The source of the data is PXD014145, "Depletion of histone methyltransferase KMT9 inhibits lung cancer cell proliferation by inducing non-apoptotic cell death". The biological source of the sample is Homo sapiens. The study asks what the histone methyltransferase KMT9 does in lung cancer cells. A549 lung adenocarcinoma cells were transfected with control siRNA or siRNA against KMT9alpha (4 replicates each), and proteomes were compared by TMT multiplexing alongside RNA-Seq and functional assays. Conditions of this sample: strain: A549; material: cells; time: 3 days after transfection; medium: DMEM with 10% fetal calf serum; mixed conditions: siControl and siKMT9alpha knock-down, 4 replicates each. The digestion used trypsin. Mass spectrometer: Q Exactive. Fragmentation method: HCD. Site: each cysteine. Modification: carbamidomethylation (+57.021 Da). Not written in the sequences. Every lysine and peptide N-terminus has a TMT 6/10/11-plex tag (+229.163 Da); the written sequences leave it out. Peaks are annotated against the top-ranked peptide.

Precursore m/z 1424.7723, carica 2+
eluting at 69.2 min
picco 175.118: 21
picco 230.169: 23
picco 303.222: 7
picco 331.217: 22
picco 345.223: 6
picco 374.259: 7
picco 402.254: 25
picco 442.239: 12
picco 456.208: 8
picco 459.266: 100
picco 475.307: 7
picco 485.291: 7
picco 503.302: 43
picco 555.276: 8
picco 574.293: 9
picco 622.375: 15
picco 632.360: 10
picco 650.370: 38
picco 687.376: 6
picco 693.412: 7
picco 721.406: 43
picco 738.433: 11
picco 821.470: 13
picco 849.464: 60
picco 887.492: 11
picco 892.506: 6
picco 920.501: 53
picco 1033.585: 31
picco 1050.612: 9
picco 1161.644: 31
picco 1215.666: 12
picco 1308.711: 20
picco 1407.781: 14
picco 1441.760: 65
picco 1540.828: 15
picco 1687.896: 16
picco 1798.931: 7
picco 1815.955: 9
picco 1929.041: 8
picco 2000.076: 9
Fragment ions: [(459.266, "y4"), (1441.760, "y13"), (849.464, "b6"), (920.501, "b7"), (503.302, "b3"), (721.406, "b5"), (650.370, "b4"), (1033.585, "b8"), (1161.644, "b9"), (402.254, "b2"), (230.169, "intact tag"), (331.217, "b1"), (175.118, "y1"), (1308.711, "b10"), (1687.896, "y15"), (1540.828, "y14"), (622.375, "a4"), (1407.781, "b11"), (821.470, "a6"), (442.239, "y4-17"), (1215.666, "y11"), (887.492, "y8"), (632.360, "b4-18"), (1815.955, "y16"), (2000.076, "y18"), (574.293, "y5"), (555.276, "internal PETQV"), (456.208, "internal PETQ"), (1929.041, "y17"), (374.259, "a2"), (1798.931, "y16-17"), (475.307, "a3"), (303.222, "a1"), (693.412, "a5"), (485.291, "b3-18"), (345.223, "y3"), (687.376, "y6"), (892.506, "a7")]
Suggested sequence: TATFAQALQFVPETQVSLLDNGLR (confidence 0.99)
Molecular formula: C125[13C]4H207N32[15N]O39
Monoisotopic mass: 2847.5333 Da
Precursor mass error: -1.2 ppm
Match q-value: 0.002
Protein: Cytochrome b-c1 complex subunit 1, mitochondrial (UQCRC1, P31930)
Position in protein: 35-58
Protein's organism: Homo sapiens
Peptide ends: one end was not made by the enzyme
Order not fixed by the main ion series: P12-E13, T14-V16, S17-L18, G22-L23